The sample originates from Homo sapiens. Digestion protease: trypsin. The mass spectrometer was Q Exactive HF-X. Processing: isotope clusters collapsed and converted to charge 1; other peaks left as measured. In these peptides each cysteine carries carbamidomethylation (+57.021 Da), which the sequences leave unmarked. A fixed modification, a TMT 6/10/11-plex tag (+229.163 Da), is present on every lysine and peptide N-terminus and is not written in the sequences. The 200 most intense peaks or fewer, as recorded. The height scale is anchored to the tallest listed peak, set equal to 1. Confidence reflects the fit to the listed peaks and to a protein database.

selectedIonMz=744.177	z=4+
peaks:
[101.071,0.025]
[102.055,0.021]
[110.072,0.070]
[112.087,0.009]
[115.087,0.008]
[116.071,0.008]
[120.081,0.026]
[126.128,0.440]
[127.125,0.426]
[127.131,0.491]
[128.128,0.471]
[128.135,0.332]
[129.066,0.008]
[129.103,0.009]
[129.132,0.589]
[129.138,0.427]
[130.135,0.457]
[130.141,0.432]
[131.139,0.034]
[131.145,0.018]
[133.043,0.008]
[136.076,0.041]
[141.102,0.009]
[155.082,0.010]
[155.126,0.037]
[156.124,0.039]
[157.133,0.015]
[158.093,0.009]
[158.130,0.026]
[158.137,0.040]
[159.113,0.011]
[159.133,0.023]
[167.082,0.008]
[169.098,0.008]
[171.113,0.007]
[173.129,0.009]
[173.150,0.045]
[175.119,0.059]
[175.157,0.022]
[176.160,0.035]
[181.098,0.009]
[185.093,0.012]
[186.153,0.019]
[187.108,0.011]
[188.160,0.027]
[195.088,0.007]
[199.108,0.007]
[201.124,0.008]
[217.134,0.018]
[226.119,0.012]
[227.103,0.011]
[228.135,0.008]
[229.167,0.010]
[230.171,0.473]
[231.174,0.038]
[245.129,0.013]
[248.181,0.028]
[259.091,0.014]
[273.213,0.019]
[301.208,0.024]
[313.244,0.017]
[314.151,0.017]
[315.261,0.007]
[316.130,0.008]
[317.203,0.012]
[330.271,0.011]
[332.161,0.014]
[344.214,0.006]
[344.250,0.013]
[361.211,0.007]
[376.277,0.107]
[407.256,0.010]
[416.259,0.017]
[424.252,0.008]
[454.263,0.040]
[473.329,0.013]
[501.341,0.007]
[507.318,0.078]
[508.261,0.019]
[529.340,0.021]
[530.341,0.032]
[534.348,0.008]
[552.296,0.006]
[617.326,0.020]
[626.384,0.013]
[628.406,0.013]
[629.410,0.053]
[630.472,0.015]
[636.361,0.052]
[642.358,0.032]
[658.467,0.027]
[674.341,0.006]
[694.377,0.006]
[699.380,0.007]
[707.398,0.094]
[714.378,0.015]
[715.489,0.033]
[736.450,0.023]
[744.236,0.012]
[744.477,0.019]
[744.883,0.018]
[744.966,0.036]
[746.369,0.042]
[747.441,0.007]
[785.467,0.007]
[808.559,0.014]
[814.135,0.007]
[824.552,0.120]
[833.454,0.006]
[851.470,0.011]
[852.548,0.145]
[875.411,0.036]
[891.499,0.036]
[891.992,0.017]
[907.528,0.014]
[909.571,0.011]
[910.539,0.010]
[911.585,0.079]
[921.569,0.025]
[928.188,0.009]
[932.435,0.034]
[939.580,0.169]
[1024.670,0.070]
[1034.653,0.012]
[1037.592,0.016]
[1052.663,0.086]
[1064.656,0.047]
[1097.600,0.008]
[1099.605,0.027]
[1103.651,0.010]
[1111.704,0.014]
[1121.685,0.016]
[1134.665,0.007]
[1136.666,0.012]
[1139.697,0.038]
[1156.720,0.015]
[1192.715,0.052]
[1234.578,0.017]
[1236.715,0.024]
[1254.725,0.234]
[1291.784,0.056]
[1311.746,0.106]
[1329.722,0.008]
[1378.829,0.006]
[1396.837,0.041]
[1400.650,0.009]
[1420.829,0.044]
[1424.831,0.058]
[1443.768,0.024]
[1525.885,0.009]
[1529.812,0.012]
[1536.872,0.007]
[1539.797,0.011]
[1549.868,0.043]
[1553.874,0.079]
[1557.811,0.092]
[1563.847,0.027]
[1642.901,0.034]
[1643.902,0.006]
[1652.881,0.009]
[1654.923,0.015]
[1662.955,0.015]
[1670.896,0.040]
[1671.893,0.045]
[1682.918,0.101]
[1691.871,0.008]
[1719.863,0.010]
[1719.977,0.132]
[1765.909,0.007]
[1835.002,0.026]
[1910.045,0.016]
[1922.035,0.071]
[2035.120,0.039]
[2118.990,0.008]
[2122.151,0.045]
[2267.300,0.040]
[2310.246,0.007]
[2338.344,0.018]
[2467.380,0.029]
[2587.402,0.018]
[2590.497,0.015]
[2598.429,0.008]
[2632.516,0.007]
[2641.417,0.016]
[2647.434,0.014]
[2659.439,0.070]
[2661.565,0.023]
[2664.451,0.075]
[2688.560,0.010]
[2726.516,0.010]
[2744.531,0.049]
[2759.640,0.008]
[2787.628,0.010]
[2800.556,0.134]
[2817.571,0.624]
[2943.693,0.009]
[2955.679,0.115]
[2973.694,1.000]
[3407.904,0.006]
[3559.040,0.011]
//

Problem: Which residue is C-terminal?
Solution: Lysine, symbol K.

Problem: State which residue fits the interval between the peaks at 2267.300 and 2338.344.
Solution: A residue mass of 71.037, that of alanine (A), matches the observed gap of 71.044.

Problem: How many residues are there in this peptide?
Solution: The peptide has 19 residues.

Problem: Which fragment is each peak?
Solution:
- 101.071: imm Q
- 102.055: imm E
- 110.072: imm H
- 126.128: reporter ion
- 127.125: reporter ion
- 127.131: reporter ion
- 128.128: reporter ion
- 128.135: reporter ion
- 129.132: reporter ion
- 129.138: reporter ion
- 130.135: reporter ion
- 130.141: reporter ion
- 131.139: reporter ion
- 131.145: reporter ion
- 230.171: cleaved tag
- 231.174: cleaved tag M+1
- 273.213: a1
- 301.208: b1
- 376.277: y1
- 507.318: y2
- 630.472: a2
- 636.361: y3
- 658.467: b2
- 707.398: y4
- 715.489: b3
- 824.552: a4
- 833.454: b12-NH3 2+
- 852.548: b4
- 891.499: b13 2+
- 911.585: a5
- 921.569: b5-H2O
- 939.580: b5
- 1024.670: a6
- 1034.653: b6-H2O
- 1052.663: b6
- 1064.656: y5
- 1111.704: a7
- 1121.685: b7-H2O
- 1139.697: b7
- 1192.715: y6
- 1236.715: b8-H2O
- 1254.725: b8
- 1291.784: y7
- 1311.746: b9
- 1396.837: a10
- 1420.829: y8
- 1424.831: b10
- 1525.885: a11
- 1549.868: y9
- 1553.874: b11
- 1654.923: a12
- 1662.955: y10
- 1682.918: b12
- 1719.977: y11
- 1835.002: y12
- 1910.045: b14
- 1922.035: y13
- 2035.120: y14
- 2122.151: y15
- 2267.300: b15
- 2338.344: b16
- 2467.380: b17
- 2598.429: b18
- 2973.694: p

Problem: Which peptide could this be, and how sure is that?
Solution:
1. AKGHSLSDGLEEVQKAEMK [99%]

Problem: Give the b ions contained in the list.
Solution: b1, b2, b3, b4, b5, b6, b7, b8, b9, b10, b11, b12, b13, b14, b15, b16, b17 and b18.